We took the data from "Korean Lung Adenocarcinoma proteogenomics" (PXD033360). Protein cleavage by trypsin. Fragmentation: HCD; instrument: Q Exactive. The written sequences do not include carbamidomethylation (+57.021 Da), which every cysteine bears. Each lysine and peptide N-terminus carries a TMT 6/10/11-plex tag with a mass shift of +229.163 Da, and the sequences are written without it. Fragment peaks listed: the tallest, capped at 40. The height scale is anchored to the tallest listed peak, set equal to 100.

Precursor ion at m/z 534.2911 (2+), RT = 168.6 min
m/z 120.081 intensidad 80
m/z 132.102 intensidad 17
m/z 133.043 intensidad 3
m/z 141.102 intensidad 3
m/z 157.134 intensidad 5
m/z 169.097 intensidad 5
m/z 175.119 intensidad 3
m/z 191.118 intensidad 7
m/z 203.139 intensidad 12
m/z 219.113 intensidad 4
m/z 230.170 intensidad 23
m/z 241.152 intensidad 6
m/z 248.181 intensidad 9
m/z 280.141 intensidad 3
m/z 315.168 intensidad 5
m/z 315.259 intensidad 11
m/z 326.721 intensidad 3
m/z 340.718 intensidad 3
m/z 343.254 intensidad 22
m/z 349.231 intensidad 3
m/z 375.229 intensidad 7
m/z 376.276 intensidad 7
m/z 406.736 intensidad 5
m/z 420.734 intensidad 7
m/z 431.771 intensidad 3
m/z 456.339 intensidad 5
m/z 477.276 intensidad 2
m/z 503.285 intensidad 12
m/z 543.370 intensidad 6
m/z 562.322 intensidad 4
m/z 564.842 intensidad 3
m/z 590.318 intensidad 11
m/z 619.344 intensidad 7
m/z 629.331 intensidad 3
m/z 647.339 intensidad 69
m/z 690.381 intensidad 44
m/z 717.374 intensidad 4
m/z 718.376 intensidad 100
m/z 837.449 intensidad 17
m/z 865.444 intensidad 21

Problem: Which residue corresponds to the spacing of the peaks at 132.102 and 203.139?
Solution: The gap amounts to 71.037; the matching residue is alanine (A) at residue mass 71.037.

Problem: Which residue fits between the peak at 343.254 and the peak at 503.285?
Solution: A residue mass of 160.031, that of cysteine (C) with carbamidomethylation, matches the observed gap of 160.031.

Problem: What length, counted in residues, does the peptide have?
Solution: Residue count: 8.

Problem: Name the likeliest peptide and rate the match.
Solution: ICSGAFAL (secure)

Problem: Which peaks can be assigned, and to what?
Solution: 132.102 y1 +L | 203.139 y2 +A | 343.254 b1 +I | 503.285 b2 +C | 590.318 b3 +S | 647.339 b4 +G | 718.376 b5 +A | 865.444 b6 +F | 629.331 b4-H2O | 315.259 a1 | 562.322 a3 | 619.344 a4 | 690.381 a5 | 837.449 a6 | 191.118 int AF-CO | 219.113 int AF | 120.081 F immonium | 133.043 C(cam) immonium | 230.170 tag ion

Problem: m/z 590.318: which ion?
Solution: m/z: 590.318 | Ion: b3 | Description: the first 3 residues (ICS), charge 1+

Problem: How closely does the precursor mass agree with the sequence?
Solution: Compared with the calculated m/z (534.2915), the error amounts to -0.7 ppm.